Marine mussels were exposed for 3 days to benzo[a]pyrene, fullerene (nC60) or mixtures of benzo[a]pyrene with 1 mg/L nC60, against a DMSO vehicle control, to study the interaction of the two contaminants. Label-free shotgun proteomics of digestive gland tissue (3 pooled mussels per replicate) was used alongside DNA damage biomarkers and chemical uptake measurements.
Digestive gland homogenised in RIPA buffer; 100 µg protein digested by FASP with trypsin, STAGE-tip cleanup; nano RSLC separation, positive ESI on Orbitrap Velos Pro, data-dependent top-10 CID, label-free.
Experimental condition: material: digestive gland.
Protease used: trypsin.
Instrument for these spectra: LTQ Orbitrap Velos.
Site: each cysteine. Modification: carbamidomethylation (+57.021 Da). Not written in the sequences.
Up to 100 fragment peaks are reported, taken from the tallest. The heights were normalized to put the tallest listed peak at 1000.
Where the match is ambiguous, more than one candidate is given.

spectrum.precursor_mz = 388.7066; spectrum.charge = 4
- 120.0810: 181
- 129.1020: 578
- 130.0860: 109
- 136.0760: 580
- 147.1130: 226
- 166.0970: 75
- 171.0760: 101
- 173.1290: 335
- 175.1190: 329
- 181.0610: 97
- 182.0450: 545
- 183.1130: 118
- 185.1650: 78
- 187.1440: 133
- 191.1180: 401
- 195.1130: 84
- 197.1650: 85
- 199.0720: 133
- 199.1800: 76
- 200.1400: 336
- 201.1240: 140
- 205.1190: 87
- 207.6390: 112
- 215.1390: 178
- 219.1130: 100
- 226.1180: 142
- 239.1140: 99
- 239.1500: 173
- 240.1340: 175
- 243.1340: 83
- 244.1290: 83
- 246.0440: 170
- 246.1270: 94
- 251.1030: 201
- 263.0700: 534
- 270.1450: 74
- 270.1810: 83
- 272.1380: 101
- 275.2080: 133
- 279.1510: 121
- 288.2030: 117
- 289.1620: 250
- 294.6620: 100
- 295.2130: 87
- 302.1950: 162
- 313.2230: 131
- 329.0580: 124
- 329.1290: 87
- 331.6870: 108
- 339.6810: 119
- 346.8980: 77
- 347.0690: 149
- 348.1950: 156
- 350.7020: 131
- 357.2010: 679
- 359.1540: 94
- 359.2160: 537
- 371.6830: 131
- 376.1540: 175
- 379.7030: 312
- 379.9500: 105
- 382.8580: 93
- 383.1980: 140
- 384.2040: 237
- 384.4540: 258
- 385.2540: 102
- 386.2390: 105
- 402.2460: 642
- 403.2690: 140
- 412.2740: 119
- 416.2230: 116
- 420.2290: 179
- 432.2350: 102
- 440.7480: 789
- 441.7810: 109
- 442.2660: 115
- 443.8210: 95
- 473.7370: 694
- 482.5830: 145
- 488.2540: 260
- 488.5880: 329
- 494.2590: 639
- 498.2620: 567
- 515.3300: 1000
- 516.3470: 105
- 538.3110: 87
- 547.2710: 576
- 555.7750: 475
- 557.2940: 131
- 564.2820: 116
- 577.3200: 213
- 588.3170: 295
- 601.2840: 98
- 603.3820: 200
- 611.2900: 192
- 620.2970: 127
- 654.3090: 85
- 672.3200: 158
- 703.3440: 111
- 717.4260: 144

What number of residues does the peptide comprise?
Its length is 13 residues.

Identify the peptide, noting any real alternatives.
AKIEDDYNSLQKK
ID confidence: 99%
Not ruled out: none close

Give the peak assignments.
129.1020 is y1-H2O; 130.0860 is y1-NH3; 136.0760 is imm Y; 147.1130 is y1; 183.1130 is b2-NH3; 200.1400 is b2; 270.1450 is b5-H2O^2; 275.2080 is y2; 279.1510 is b5^2; 295.2130 is b3-H2O; 302.1950 is y5^2; 313.2230 is b3; 350.7020 is y6-NH3^2; 359.2160 is y6^2; 384.2040 is prec-H2O^4; 384.4540 is prec-H2O^4+i; 385.2540 is y3-H2O; 386.2390 is y3-NH3; 403.2690 is y3; 432.2350 is y7-NH3^2; 440.7480 is y7^2; 442.2660 is b4; 494.2590 is y12^3; 498.2620 is y8^2; 516.3470 is y4; 555.7750 is y9^2; 557.2940 is b5; 603.3820 is y5; 611.2900 is y10-H2O^2; 620.2970 is y10^2; 654.3090 is b6-H2O; 672.3200 is b6; 717.4260 is y6

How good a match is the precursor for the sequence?
Since the calculated m/z is 388.7058, the error works out to +2.1 ppm.

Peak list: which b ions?
b2, b3, b4, b5 and b6.